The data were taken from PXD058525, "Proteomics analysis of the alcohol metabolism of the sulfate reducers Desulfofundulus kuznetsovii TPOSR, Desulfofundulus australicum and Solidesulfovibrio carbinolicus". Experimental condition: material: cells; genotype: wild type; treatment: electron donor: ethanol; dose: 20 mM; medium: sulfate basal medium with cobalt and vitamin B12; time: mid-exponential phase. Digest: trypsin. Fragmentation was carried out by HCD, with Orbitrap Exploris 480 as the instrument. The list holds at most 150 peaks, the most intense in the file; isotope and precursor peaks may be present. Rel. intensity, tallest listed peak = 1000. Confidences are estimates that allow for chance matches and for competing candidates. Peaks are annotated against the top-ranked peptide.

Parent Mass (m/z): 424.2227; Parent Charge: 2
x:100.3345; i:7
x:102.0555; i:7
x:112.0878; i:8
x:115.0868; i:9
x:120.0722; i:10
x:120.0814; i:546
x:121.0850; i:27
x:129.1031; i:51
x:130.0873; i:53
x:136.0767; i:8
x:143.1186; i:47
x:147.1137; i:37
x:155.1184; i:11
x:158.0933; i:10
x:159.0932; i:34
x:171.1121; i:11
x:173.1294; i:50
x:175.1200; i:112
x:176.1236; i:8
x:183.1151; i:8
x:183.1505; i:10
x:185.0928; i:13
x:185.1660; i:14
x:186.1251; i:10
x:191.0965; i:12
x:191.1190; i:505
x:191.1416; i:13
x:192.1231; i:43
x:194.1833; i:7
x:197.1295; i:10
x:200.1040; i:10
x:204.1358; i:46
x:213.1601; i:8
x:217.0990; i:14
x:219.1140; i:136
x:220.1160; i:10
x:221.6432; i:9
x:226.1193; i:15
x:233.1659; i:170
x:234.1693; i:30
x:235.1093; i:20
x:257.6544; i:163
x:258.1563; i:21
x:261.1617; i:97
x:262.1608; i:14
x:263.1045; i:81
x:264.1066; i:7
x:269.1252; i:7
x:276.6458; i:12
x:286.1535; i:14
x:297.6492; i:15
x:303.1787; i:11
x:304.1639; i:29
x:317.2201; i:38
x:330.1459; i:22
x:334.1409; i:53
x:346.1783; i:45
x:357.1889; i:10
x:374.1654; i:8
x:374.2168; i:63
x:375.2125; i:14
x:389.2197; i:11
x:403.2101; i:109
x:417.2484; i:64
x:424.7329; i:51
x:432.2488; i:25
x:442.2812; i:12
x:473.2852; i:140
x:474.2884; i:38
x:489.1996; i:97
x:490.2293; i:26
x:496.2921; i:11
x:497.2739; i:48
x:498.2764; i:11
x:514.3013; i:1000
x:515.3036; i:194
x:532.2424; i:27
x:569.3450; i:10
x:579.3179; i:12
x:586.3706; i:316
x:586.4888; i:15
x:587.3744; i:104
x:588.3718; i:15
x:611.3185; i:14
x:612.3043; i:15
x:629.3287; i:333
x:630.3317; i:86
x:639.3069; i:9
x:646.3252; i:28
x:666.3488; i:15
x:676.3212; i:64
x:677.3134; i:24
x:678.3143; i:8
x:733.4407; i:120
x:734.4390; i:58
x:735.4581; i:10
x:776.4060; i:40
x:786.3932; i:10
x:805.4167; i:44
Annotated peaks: 175.12 [y1 +R] | 304.16 [y2 +E] | 417.25 [y3 +L] | 514.30 [y4 +P] | 257.65 [y4++] | 629.33 [y5 +D] | 776.41 [y6 +F] | 219.11 [b2 +AF] | 334.14 [b3 +D] | 158.09 [y1-NH3] | 286.15 [y2-H2O] | 496.29 [y4-H2O] | 497.27 [y4-NH3] | 611.32 [y5-H2O] | 612.30 [y5-NH3] | 191.12 [a2] | 235.11 [FD-CO internal] | 263.10 [FD internal] | 102.06 [imm. E] | 112.09 [imm. R-NH3] | 120.08 [imm. F] | 121.09 [imm. F isotope] | 176.12 [y1 isotope] | 192.12 [a2 isotope] | 220.12 [b2 isotope] | 258.16 [y4++ isotope] | 264.11 [FD internal isotope] | 498.28 [y4-NH3 isotope] | 515.30 [y4 isotope] | 630.33 [y5 isotope]
Match: AFDPLER
ID confidence: confident
Other contenders: none close
PTMs: none
Theoretical neutral mass: 846.4236 Da
Precursor error: +8.6 ppm
Intensity explained: 59%
Bond coverage: 6 of 6
Source protein: Adenosylmethionine-8-amino-7-oxononanoate aminotransferase (bioA, A0A4P6I5U0)
Residues whose order the peaks leave open: none
Probably mixed in: IFLVAQR/2 at m/z 423.77, with 261.16 [b2] | 303.18 [y2] | 374.22 [y3] | 473.29 [y4] | 586.37 [y5] | 733.44 [y6]